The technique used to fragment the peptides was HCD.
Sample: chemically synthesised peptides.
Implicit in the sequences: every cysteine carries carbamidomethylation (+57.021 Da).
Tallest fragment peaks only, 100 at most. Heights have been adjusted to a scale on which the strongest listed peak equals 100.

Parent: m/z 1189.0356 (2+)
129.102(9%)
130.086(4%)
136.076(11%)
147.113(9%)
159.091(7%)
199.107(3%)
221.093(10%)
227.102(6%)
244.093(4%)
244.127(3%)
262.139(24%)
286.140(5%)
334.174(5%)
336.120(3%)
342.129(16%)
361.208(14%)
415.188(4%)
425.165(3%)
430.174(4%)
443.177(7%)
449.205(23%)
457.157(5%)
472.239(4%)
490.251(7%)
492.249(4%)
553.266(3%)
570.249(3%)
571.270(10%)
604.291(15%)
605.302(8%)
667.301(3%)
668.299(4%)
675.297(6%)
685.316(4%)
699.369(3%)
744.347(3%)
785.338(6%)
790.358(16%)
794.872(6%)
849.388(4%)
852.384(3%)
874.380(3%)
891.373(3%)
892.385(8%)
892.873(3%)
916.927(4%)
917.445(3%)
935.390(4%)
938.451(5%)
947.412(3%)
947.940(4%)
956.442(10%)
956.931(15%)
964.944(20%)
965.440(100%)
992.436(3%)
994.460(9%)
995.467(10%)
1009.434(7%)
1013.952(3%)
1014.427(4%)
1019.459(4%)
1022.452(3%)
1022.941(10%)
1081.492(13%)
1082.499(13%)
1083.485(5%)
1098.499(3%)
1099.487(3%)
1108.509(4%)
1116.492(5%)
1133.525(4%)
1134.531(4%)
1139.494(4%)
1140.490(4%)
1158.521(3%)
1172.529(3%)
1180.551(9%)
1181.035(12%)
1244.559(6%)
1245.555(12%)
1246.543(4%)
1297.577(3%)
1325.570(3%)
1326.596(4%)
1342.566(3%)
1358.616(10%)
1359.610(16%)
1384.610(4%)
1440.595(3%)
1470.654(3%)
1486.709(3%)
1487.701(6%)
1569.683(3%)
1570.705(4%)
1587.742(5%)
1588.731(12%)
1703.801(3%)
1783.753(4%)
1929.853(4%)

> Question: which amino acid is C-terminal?
Lysine, symbol K.

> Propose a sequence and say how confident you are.
YGIDPEDTKNYSGFWNEVDK
Certainty: 99%

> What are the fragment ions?
262.14  y2
449.21  b4
964.94  y16^2
342.13  internal-DPE
1359.61  y11 isotope
604.29  y5
361.21  y3
1082.50  y9 isotope
1081.49  y9
136.08  immonium Y
221.09  b2
995.47  y8 isotope
1358.62  y11
571.27  internal-PEDTK
994.46  y8
129.10  y1-18
147.11  y1
490.25  y4
443.18  internal-PEDT
159.09  immonium W
785.34  b14-18^2
675.30  b6
1244.56  y10
1587.74  y13
334.17  b3
1116.49  b10-17
457.16  internal-DPED
286.14  internal-GID
1019.46  b9
685.32  internal-PEDTKN
472.24  y4-18
1134.53  b10 isotope
1133.53  b10
1570.71  y13-17
430.17  internal-WNE
130.09  y1-17
891.37  b8
1569.68  b14-18
1022.45  y17^2
1098.50  y19-18^2
1486.71  y12
244.13  y2-18

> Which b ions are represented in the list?
b2, b3, b4, b6, b8, b9 and b10.

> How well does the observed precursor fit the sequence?
The calculated value is m/z 1189.0346, and the resulting error is +0.9 ppm.

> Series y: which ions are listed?
y1, y2, y3, y4, y5, y8, y9, y10, y11, y12, y13, y16 and y17.